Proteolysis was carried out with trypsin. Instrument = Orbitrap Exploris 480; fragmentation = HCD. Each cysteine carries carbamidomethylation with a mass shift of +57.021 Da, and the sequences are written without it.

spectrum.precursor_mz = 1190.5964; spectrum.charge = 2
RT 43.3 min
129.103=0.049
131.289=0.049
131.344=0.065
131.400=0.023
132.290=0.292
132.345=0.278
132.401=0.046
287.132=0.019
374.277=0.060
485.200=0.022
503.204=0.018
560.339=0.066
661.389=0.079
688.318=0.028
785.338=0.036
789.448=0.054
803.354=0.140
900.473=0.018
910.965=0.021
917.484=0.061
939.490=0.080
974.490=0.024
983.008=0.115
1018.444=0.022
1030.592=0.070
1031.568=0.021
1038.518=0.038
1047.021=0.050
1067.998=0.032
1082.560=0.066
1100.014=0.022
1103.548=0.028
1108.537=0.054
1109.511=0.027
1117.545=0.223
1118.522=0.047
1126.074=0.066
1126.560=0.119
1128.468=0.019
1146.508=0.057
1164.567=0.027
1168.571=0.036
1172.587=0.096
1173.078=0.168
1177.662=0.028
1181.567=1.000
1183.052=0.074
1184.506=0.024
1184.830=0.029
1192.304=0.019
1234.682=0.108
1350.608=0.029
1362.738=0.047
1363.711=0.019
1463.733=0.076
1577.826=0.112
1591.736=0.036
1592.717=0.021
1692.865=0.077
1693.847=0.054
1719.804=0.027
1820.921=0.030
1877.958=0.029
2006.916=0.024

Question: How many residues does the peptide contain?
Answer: 22 residues in total.

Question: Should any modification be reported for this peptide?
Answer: Nope.

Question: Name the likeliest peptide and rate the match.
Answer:
- ESAQSGKDNTQGFLQQTGEKVK, 99%

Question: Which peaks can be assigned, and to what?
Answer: y1-H2O 129.103, y3 374.277, b5-H2O 485.200, b5 503.204, y5 560.339, y6 661.389, b7 688.318, b8-H2O 785.338, y7 789.448, b8 803.354, y8-NH3 900.473, y16^2 910.965, y17^2 939.490, y18-NH3^2 974.490, y18^2 983.008, b10 1018.444, y9 1030.592, y19-NH3^2 1038.518, y19^2 1047.021, b20^2 1067.998, y20^2 1082.560, b21-H2O^2 1108.537, b21^2 1117.545, y21^2 1126.074, b11 1146.508, y10 1177.662, parent-H2O^2 1181.567, y11 1234.682, b13 1350.608, y12 1362.738, y14 1577.826, b15 1591.736, y15 1692.865, b16 1719.804, y16 1820.921, y17 1877.958, b19 2006.916

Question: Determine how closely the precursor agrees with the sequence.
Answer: Expected m/z 1190.5906; deviation +4.9 ppm.